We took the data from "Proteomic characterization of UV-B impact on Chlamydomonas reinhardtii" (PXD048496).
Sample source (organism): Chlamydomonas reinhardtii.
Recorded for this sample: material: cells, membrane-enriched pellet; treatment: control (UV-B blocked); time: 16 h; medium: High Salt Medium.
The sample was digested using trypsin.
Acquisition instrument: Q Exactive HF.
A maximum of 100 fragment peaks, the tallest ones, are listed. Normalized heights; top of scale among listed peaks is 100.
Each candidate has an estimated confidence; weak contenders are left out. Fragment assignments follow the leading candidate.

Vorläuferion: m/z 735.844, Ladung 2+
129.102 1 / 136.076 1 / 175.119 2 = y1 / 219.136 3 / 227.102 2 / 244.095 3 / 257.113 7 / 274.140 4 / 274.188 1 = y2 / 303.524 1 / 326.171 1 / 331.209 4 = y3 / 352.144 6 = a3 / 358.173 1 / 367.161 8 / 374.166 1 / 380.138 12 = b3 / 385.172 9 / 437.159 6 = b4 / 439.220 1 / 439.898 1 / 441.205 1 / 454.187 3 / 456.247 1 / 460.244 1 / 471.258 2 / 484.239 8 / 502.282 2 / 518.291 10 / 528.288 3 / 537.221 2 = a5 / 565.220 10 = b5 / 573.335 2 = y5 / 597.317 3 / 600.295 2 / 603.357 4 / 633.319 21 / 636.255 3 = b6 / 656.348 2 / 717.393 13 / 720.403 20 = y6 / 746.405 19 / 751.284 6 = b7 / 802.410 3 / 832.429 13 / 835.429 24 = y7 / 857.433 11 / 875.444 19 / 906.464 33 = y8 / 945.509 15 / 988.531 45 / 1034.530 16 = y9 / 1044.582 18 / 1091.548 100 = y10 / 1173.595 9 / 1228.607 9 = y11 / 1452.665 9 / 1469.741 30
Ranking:
- C(+39.99)VHGQADFLEGVR (prob. 0.75)
Neutral mass: 1469.673 Da